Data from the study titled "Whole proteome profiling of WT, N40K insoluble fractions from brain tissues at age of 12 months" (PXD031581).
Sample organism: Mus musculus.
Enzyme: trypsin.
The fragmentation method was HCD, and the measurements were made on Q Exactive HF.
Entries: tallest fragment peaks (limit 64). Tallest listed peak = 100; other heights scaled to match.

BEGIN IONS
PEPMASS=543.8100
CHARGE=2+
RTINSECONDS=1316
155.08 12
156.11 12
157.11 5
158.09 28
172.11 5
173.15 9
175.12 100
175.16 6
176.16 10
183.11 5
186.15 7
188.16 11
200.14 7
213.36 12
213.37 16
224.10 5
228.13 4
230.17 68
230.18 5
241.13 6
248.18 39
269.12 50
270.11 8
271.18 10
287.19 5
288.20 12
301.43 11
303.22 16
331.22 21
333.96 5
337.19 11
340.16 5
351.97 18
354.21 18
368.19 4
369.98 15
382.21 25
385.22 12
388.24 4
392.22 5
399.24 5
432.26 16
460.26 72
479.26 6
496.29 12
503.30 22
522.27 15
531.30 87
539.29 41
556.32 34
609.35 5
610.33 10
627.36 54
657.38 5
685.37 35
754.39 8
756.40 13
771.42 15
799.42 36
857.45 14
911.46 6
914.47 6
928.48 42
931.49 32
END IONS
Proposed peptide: (+229.16)-TEAPGNLR
Reliability: very strong
Also possible: -
Mods: a TMT 6/10/11-plex tag on the N-terminus | Molecular formula: C43[13C]4H80N13[15N]O15 | Calculated mass: 1085.6032 Da | Mass error: +2.1 ppm | Cleavages seen: 6 of 7 | Protein match: GATOR2 complex protein WDR59 (Wdr59, Q8C0M0) | Measured neutral mass: 1085.605 Da | Order taken from the database: P4-G5
What each peak is:
y1 175.12
y2 288.20
y5 556.32
y6 627.36
y7 756.40
b1 331.22
b2 460.26
b3 531.30
b5 685.37
b6 799.42
y1-H2O 157.11
y1-NH3 158.09
y2-NH3 271.18
y3-NH3 385.22
y5-NH3 539.29
a1 303.22
a2 432.26
a3 503.30
a5 657.38
a6 771.42
internal PG 155.08
internal NL-CO 200.14
internal NL 228.13
internal PGN 269.12
internal APGN 340.16
internal PGNL 382.21
intact tag 230.17